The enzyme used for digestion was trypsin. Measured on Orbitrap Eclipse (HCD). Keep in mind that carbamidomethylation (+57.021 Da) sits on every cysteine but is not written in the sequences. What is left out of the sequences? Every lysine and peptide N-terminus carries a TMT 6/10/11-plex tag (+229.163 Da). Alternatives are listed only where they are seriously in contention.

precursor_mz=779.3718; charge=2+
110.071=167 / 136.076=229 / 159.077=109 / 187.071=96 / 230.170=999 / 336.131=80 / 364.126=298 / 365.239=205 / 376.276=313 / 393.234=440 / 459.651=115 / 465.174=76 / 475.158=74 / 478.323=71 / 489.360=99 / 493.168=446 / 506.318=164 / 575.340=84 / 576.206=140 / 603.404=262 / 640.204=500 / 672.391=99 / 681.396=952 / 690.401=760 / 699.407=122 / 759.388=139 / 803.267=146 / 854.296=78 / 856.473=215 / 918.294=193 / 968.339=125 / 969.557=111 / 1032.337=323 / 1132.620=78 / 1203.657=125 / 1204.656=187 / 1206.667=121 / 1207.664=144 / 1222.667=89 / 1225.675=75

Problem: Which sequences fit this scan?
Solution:
  YIS[Phospho]S[Phospho]DNLK [99%]

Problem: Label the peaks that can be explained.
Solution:
376.276	y1+
489.360	y2+
603.404	y3+
393.234	b1+
506.318	b2+
575.340	b3-H3PO4+
365.239	a1+
478.323	a2+
136.076	Y immonium
230.170	whole tag

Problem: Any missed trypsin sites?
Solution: No missed cleavages.